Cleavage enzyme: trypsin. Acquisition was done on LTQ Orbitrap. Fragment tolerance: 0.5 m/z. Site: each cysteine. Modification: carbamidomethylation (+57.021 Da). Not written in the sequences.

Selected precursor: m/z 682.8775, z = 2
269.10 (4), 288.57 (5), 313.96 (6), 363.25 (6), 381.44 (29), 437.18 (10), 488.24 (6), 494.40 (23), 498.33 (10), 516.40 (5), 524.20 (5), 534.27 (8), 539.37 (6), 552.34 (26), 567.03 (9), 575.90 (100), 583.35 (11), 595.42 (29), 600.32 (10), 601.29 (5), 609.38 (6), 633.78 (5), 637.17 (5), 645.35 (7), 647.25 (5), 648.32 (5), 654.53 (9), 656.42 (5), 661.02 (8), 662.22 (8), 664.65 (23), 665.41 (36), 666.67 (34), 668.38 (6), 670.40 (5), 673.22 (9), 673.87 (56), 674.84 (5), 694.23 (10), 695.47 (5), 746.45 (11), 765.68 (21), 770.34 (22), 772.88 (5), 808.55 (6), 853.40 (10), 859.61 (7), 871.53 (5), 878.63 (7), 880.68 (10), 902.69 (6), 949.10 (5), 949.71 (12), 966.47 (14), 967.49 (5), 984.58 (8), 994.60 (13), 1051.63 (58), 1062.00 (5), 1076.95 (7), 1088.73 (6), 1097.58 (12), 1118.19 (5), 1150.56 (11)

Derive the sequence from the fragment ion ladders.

The precursor ion at m/z 682.8775 carries charge 2+, so its neutral mass is 1363.740 Da.

The y series goes from the C-terminus, and its starting value is water plus a proton (19.018):
y? 381.44: +362.42 = unidentified residues
y? 494.40: +112.96 = L/I
y? 595.42: +101.02 = T
y? 666.67: +71.25 = A
y? 765.68: +99.01 = V
y? 880.68: +115.00 = D
y? 994.60: +113.92 = N
y? 1051.63: +57.03 = G
y? 1150.56: +98.93 = V
MH+ minus the last y ion: 214.19 = maybe D + V, or L/I + T; order not shown

b series (read from the N-terminus; start 1.007, a proton):
b? 600.32: +599.31 = unidentified residues
b? 770.34: +170.02 = maybe A + V, or G + L/I; order not shown
b? 871.53: +101.19 = T
b? 984.58: +113.05 = L/I
b? 1097.58: +113.00 = L/I
Last b -> MH+ - H2O (whole peptide): 249.16 = unidentified residues

So far the sequence reads (214.19 Da)VGNDVATLL(249.16 Da), with masses in place of the unread parts. Mass does not tell L from I, so L stands for either.

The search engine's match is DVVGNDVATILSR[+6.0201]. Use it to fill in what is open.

DV weighs 214.095, for the gap of 214.19.
SR[+6.0201] weighs 249.153, for the gap of 249.16.
Whole peptide: calculated 1363.740 Da, measured 1363.740.

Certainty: 99%
Identified fragments:
575.90 → y11^2
1051.63 → y10
673.87 → p-H2O^2
666.67 → y6
595.42 → y5
381.44 → y3
494.40 → y4
770.34 → b8
765.68 → y7
966.47 → b10-H2O
994.60 → y9
1097.58 → b11
1150.56 → y11
583.35 → b6-NH3
880.68 → y8
853.40 → b9-H2O
600.32 → b6
567.03 → y11-H2O^2
984.58 → b10
363.25 → y3-H2O
601.29 → b6 iso1
871.53 → b9